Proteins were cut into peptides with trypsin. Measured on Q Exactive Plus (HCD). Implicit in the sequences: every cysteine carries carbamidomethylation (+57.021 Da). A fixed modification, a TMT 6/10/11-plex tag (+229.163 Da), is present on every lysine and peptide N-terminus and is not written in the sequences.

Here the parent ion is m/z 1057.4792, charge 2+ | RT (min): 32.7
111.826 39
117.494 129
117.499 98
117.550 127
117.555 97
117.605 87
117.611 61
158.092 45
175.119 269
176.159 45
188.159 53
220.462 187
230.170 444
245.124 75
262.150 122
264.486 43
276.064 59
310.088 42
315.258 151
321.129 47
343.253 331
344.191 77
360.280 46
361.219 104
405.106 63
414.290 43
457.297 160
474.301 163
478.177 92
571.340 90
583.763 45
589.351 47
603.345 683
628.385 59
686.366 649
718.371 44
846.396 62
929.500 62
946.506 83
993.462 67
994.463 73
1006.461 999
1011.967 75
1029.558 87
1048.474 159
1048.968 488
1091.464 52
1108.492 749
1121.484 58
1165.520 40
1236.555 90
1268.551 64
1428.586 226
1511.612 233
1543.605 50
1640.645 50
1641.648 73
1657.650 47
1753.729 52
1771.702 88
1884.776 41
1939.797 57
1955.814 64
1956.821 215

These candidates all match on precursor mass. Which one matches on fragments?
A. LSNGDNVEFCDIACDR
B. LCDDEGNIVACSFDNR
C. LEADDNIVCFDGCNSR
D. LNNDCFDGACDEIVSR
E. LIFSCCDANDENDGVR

Option D. Matching the b and y ions to the spectrum gives 4 for A, 3 for B, 4 for C, 25 for D and 3 for E.

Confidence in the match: confident, 99%
Matched peaks: [(158.092, "y(1)-NH3"), (175.119, "y(1)"), (230.170, "cleaved tag"), (245.124, "y(2)-NH3"), (262.150, "y(2)"), (276.064, "internal DC"), (315.258, "a(1)"), (343.253, "b(1)"), (344.191, "y(3)-NH3"), (361.219, "y(3)"), (405.106, "internal CDE"), (457.297, "b(2)"), (474.301, "y(4)"), (571.340, "b(3)"), (603.345, "y(5)"), (686.366, "b(4)"), (718.371, "y(6)"), (846.396, "b(5)"), (993.462, "b(6)"), (994.463, "b(6) M+1"), (1006.461, "y(9)"), (1048.474, "prec-H2O²⁺"), (1048.968, "prec-NH3²⁺"), (1091.464, "b(7)-NH3"), (1108.492, "b(7)"), (1121.484, "y(10)"), (1165.520, "b(8)"), (1236.555, "b(9)"), (1268.551, "y(11)"), (1428.586, "y(12)"), (1511.612, "b(11)"), (1543.605, "y(13)"), (1640.645, "b(12)"), (1641.648, "b(12) M+1"), (1657.650, "y(14)"), (1753.729, "b(13)"), (1771.702, "y(15)")]